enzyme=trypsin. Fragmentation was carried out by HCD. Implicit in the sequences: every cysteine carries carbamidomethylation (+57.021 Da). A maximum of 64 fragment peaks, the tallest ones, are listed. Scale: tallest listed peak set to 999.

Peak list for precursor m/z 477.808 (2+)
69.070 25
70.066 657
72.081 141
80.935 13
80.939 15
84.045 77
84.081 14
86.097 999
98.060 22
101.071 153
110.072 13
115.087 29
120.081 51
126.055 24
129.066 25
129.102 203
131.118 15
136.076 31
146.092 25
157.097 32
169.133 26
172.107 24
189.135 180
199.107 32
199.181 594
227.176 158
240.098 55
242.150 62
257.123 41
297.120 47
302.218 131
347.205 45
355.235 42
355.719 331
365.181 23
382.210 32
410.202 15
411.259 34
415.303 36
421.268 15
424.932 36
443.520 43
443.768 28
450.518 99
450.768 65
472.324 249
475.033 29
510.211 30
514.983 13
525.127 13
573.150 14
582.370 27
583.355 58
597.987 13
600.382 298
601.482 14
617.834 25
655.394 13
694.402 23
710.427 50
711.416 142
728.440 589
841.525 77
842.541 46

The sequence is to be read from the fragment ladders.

Precursor m/z = 477.808, charge = 2+, neutral mass = 953.601 Da.

y ladder, read from the C-terminal end, beginning with water plus a proton (19.018):
y? 189.135: +170.117 = a gap (could be A + V, or G + L/I, in either order)
y? 302.218: +113.083 = L/I
y? 415.303: +113.085 = L/I
y? 472.324: +57.021 = G
y? 600.382: +128.058 = Q
y? 728.440: +128.058 = Q
y? 841.525: +113.085 = L/I
Gap from the last y ion to MH+: 113.08 = L/I

The b series goes from the N-terminus, and its starting value is a proton (1.007):
b2 227.176: +226.169 = a gap consistent with L/I + L/I
b3 355.235: +128.059 = Q

These steps get as far as LLQQGLL[170.117 Da], leaving the gaps open. Leu and Ile weigh the same, so both are written L.

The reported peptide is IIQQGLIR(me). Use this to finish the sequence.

Gap 170.117 -> R(me) (170.117)
Its calculated mass is 953.602 Da, and the precursor gives 953.601.

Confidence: high, 99%
Peak annotations: 84.045 is Q-NH3 immonium, 86.097 is L/I immonium, 101.071 is Q immonium, 172.107 is y1-NH3, 189.135 is y1, 199.181 is a2, 227.176 is b2, 242.150 is internal IQ, 257.123 is internal QQ, 302.218 is y2, 355.235 is b3, 415.303 is y3, 421.268 is y7²⁺, 472.324 is y4, 583.355 is y5-NH3, 600.382 is y5, 711.416 is y6-NH3, 728.440 is y6, 841.525 is y7